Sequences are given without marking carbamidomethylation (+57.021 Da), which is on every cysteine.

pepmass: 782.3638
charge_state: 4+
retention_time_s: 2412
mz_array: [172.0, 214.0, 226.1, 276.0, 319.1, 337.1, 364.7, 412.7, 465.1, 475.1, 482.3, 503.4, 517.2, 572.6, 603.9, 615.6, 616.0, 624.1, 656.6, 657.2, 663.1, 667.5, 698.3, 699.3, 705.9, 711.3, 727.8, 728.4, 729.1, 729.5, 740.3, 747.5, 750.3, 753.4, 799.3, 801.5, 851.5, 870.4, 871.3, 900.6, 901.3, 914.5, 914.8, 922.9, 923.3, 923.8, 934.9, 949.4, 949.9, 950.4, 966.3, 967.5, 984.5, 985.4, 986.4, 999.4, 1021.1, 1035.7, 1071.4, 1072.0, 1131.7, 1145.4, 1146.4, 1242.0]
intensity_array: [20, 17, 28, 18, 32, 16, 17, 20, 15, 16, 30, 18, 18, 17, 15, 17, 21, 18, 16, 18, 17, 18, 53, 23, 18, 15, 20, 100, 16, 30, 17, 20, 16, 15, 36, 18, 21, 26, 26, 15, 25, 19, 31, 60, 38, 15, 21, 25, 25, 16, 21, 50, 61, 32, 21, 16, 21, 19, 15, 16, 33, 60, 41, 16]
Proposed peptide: QRGWEEDEDPERKGAIVFNATSEFCR, 0.90
Mods: only the fixed ones
Calculated mass: 3125.4261 Da
Intensity explained: 31%
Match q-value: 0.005
Protein match: U4/U6.U5 tri-snRNP-associated protein 1 (SART1, O43290)
Position in protein: 536-561
Protein's organism: Homo sapiens
Order not fixed by the main ion series: Q1-E5, E6-D7, E8-D9, P10-I16, S22-E23, F24-R26
Explained peaks:
482.3 y3
698.3 y5
799.3 y6
870.4 y7
984.5 y8
1131.7 y9
616.0 y10^2+
657.2 b5
901.3 b7
1145.4 b9
949.4 b16^2+
1072.0 b18^2+
699.3 y5 13C
985.4 y8 13C
1146.4 b9 13C

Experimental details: Sample organism: Homo sapiens. Protease for the digest: trypsin. The measurements used Orbitrap Fusion Lumos as the mass spectrometer and HCD for fragmentation. Low-resolution MS/MS; allow 0.5 m/z on fragment masses.